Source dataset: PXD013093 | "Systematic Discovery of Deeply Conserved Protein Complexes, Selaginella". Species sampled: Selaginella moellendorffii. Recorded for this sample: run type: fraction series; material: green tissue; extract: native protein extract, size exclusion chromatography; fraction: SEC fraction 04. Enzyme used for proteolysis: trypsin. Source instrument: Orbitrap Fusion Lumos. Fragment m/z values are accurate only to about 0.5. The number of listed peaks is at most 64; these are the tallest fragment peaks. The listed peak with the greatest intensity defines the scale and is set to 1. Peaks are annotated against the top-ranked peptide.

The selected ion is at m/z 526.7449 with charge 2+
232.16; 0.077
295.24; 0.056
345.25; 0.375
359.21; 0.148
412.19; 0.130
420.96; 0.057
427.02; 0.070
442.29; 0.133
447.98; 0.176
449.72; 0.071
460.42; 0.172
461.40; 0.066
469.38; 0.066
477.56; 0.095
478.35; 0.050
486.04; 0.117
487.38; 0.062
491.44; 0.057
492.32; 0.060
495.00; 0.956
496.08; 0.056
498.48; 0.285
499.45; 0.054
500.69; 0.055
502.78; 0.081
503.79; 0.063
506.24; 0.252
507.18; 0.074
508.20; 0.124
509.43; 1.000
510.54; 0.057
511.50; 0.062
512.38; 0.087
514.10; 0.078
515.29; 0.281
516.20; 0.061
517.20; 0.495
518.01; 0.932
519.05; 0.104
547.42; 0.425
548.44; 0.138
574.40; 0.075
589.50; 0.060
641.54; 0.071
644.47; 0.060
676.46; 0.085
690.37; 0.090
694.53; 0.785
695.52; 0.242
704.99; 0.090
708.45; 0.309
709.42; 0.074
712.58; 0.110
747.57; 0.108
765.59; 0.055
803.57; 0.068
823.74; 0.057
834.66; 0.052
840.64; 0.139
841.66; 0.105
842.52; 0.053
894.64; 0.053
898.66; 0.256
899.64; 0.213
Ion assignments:
232.16	y_2
345.25	y_3
460.42	y_4
547.42	y_5
694.53	y_6
898.66	y_8
498.48	y_9++
359.21	b_4
506.24	b_5
708.45	b_7
442.29	y_4-H2O
676.46	y_6-H2O
690.37	b_7-H2O
803.57	b_8-H2O
518.01	parent-H2O++
461.40	y_4 isotope
507.18	b_5 isotope
548.44	y_5 isotope
695.52	y_6 isotope
709.42	b_7 isotope
Likeliest peptide: GPGM(+15.99)FSDIGR - very strong
Mods: oxidation on M4 | Formula: C44H69N13O15S | Monoisotopic mass: 1051.4757 Da | Error: -0.4 ppm | Intensity explained: 45% | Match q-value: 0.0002 | Source protein: Uncharacterized protein (SELMODRAFT_156847, D8SN26) | Position in protein: 4-13